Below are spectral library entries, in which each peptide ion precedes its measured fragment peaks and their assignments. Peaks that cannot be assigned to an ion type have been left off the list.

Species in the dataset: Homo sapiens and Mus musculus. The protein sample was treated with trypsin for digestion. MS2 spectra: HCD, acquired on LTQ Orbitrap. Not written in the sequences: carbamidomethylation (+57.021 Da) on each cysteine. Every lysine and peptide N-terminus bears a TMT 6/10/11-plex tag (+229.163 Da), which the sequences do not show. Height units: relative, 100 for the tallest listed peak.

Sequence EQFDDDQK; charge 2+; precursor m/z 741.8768
120.080; 3 <F immonium> / 230.170; 100 <whole tag> / 331.217; 19 <a1> / 359.212; 32 <b1> / 376.275; 21 <y1> / 459.276; 8 <a2>
486.322; 4 <y2-H2O> / 487.270; 22 <b2> / 487.307; 10 <y2-NH3> / 504.334; 34 <y2> / 606.344; 9 <a3> / 619.359; 16 <y3>
634.339; 8 <b3> / 734.387; 11 <y4> / 749.365; 23 <b4> / 849.413; 8 <y5> / 864.391; 22 <b5> / 961.406; 2 <b6-H2O>
962.392; 2 <b6-NH3> / 979.419; 32 <b6> / 996.477; 6 <y6> / 1106.529; 2 <y7-H2O> / 1124.533; 3 <y7>
Certainty: near certain, 99%

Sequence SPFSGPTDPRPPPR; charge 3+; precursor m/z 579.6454
112.087; 2 <R-NH3 immonium> / 158.092; 2 <y1-NH3> / 175.119; 13 <y1> / 195.112; 7 <PP internal> / 217.133; 3 <PF-CO internal> / 230.170; 15 <whole tag>
233.642; 4 <y4(2+)> / 245.128; 2 <PF internal> / 254.161; 28 <y2-H2O> / 255.145; 3 <y2-NH3> / 272.171; 3 <y2> / 289.207; 4 <a1>
303.178; 3 <y5-NH3(2+)> / 311.692; 3 <y5(2+)> / 314.134; 2 <PTD internal> / 317.202; 10 <b1> / 332.160; 2 <PFS internal> / 351.214; 3 <y3-H2O>
351.705; 5 <y6-NH3(2+)> / 352.197; 4 <y3-NH3> / 360.219; 100 <y6(2+)> / 369.224; 6 <y3> / 371.155; 2 <GPTD internal> / 449.250; 5 <y4-NH3>
466.277; 53 <y4> / 533.328; 4 <a3> / 545.318; 2 <PRPPP internal> / 561.323; 5 <b3> / 605.351; 2 <y5-NH3> / 620.360; 3 <a4>
648.355; 6 <b4> / 702.403; 7 <y6-NH3> / 705.376; 7 <b5> / 719.430; 5 <y6> / 1000.492; 2 <b8-H2O> / 1018.502; 19 <b8>
Certainty: near certain, 99%

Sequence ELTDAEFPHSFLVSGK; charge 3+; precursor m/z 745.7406
110.071; 15 <H immonium> / 120.081; 42 <F immonium> / 207.112; 5 <SF-CO internal> / 207.123; 21 <PH-CO internal> / 225.098; 6 <HS internal> / 230.170; 62 <whole tag>
235.108; 6 <SF internal> / 235.118; 40 <PH internal> / 304.140; 5 <PHS-H2O internal> / 322.150; 6 <PHS internal> / 331.217; 7 <a1> / 358.228; 7 <y5-NH3(2+)>
359.213; 15 <b1> / 376.275; 33 <y1> / 433.297; 22 <y2> / 472.297; 8 <b2> / 520.329; 52 <y3> / 573.344; 8 <b3>
619.397; 34 <y4> / 635.319; 10 <b9(2+)> / 669.829; 8 <b10-H2O(2+)> / 678.835; 5 <b10(2+)> / 679.335; 6 <b10(2+)+i> / 688.371; 53 <b4>
732.480; 21 <y5> / 759.408; 34 <b5> / 860.454; 17 <a6> / 879.548; 16 <y6> / 888.450; 100 <b6> / 966.580; 20 <y7>
1007.524; 13 <a7> / 1035.517; 49 <b7> / 1103.640; 5 <y8>
Certainty: near certain, 99%

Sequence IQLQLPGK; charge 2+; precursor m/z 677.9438
214.154; 3 <QL-CO internal> / 230.170; 73 <whole tag> / 242.149; 6 <QL internal> / 315.259; 18 <a1> / 343.254; 29 <b1> / 370.208; 6 <QLQ internal>
376.275; 20 <y1> / 433.297; 7 <y2> / 443.317; 5 <a2> / 471.312; 43 <b2> / 530.350; 100 <y3> / 556.401; 9 <a3>
584.396; 23 <b3> / 643.433; 20 <y4> / 669.430; 5 <parent-NH3(2+)> / 684.460; 12 <a4> / 712.455; 60 <b4> / 754.465; 5 <y5-NH3>
771.491; 9 <y5> / 797.544; 5 <a5> / 825.539; 26 <b5> / 884.575; 7 <y6> / 995.608; 4 <y7-NH3> / 1012.634; 8 <y7>
Certainty: near certain, 99%

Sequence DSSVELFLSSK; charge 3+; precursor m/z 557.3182
120.081; 45 <F immonium> / 201.123; 3 <LS internal> / 230.170; 23 <whole tag> / 233.165; 6 <LF-CO internal> / 261.160; 2 <LF internal> / 345.197; 4 <b1>
376.276; 18 <y1> / 432.229; 2 <b2> / 463.308; 27 <y2> / 491.266; 2 <a3> / 501.251; 4 <b3-H2O> / 519.261; 15 <b3>
532.330; 3 <y3-H2O> / 550.340; 65 <y3> / 590.335; 7 <a4> / 600.319; 2 <b4-H2O> / 618.330; 23 <b4> / 645.413; 2 <y4-H2O>
663.424; 20 <y4> / 719.377; 9 <a5> / 747.372; 100 <b5> / 810.492; 6 <y5> / 832.461; 6 <a6> / 860.456; 50 <b6>
979.529; 3 <a7> / 1007.524; 9 <b7>
Certainty: near certain, 99%